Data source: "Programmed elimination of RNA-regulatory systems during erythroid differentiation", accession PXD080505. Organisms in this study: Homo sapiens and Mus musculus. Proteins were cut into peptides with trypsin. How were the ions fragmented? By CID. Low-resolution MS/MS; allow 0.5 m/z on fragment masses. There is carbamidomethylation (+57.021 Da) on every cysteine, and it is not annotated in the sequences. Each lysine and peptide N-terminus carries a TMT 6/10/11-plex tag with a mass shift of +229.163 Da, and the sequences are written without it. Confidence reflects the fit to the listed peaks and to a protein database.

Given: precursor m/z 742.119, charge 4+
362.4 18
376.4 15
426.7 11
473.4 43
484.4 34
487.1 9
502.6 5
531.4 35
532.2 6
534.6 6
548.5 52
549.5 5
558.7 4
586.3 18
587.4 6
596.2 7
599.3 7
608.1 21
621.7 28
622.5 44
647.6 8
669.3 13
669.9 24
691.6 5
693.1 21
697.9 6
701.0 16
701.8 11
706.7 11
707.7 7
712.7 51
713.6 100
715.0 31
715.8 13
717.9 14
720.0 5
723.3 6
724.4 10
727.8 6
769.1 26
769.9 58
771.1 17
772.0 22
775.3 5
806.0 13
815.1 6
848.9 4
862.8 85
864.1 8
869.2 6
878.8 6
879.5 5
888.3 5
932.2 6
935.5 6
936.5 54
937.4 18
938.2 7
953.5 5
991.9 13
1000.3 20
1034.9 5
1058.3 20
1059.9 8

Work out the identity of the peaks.
- y1 +K, 376.4
- y7++, 531.4
- y9++ +FE, 669.3
- y10++ +S, 712.7
- y11++ +L, 769.9
- y12++ +W, 862.8
- y14++ +QF, 1000.3
- b2 +EQ, 487.1
- b3 +V, 586.3
- b4 +H, 723.3
- b4++, 362.4
- b5++ +E, 426.7
- b6++ +D, 484.4
- b7++ +Q, 548.5
- b8++ +F, 621.7
- b9++ +W, 715.0
- b11++ +LS, 815.1
- b11-H2O++, 806.0
- b3 isotope, 587.4

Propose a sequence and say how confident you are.
* EQVHEDQFWLSFEGRPMEDK (0.99)

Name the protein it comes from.
Ubiquitin-like protein ISG15 (Isg15, Q64339, Mus musculus), residues 113 to 132.

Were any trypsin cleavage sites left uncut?
No missed cleavages.

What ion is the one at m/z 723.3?
At m/z 723.3 the ion is b4, which denotes the first 4 residues (EQVH), charge 1+.